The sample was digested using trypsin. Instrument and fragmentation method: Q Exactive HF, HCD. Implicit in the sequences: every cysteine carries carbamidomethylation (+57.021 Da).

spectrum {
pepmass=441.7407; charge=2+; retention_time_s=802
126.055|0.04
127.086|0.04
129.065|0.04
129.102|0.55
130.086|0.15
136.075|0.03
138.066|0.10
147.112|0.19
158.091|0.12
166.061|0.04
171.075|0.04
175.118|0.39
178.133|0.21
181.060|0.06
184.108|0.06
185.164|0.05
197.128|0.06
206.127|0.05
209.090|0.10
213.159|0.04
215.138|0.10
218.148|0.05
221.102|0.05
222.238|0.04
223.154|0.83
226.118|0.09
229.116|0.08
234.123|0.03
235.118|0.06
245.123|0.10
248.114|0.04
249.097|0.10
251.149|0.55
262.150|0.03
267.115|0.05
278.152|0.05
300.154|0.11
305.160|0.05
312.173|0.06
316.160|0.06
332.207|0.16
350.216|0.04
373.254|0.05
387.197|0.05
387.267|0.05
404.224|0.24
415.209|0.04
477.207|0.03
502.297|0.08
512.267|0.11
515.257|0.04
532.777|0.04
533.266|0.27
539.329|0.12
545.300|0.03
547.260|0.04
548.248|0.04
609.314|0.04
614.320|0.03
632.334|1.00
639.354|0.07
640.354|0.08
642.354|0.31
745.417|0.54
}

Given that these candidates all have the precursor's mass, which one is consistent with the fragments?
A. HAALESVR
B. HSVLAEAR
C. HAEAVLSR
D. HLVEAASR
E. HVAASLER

The answer is D, HLVEAASR. Tally of matched b and y ions: 2 for A, 2 for B, 3 for C, 8 for D and 2 for E.

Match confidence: very strong
Ion assignments: y1 (175.118) | y2 (262.150) | y4 (404.224) | y5 (533.266) | y6 (632.334) | y7 (745.417) | b2 (251.149) | b3 (350.216) | y1-NH3 (158.091) | y2-NH3 (245.123) | y3-NH3 (316.160) | y4-NH3 (387.197) | y5-H2O (515.257) | y6-H2O (614.320) | b3-H2O (332.207) | a2 (223.154) | int LV-CO (185.164) | int LV (213.159) | int VE (229.116) | int VEA (300.154)